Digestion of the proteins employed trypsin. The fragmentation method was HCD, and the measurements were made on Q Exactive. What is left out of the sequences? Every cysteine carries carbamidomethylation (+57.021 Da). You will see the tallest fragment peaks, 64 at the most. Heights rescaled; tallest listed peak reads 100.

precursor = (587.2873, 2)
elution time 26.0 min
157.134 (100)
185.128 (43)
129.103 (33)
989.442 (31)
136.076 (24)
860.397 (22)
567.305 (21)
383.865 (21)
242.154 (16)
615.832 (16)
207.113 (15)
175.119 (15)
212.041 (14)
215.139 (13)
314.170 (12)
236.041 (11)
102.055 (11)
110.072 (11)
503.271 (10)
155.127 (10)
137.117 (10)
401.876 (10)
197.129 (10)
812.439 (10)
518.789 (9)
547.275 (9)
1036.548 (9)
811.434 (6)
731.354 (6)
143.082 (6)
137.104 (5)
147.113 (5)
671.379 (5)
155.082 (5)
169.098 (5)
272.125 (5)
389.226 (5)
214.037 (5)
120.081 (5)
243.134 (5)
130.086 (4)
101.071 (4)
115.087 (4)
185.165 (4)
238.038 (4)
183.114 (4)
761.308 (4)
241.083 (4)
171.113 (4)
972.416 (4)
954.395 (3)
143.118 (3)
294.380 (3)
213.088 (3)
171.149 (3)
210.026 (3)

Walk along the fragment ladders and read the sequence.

Given a precursor m/z of 587.2873 and a charge of 2+, the neutral mass equals 1172.560 Da.

Start at 19.018 (water plus a proton) and follow the y series from the C-terminus:
y1 155.127: +136.109 = K(+8.01)
y3 389.226: +234.099 = a mass that would fit A + Y, or F + S, or H + P
y4 503.271: +114.045 = N
y6 731.354: +228.083 = a mass that would fit M + P, or N + N
y7 860.397: +129.043 = E
y8 989.442: +129.045 = E
Last y ion to whole peptide (MH+): 184.13 = a mass that would fit A + L/I

Here is the b series, read from the N-terminus and starting from a proton (1.007):
b2 185.128: +184.121 = a mass that would fit A + L/I
b3 314.170: +129.042 = E

The steps fix [184.121 Da]EE[228.083 Da]N[234.099 Da]K[+8.0142], where a mass stands for residues that they leave open.

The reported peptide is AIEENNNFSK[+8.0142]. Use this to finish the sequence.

Gap 184.121 -> AI (184.121)
Gap 228.083 -> NN (228.086)
Gap 234.099 -> FS (234.100)
Peptide mass: 1172.555 Da (calculated).

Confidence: 0.90
Alternatives: ALEENNNFSK[+8.0142] 0.05
Identified fragments under the best match:
155.13: y(1)
389.23: y(3)
503.27: y(4)
731.35: y(6)
860.40: y(7)
989.44: y(8)
185.13: b(2)
314.17: b(3)
137.12: y(1)-H2O
972.42: y(8)-NH3
157.13: a(2)
102.06: Imm-E
120.08: Imm-F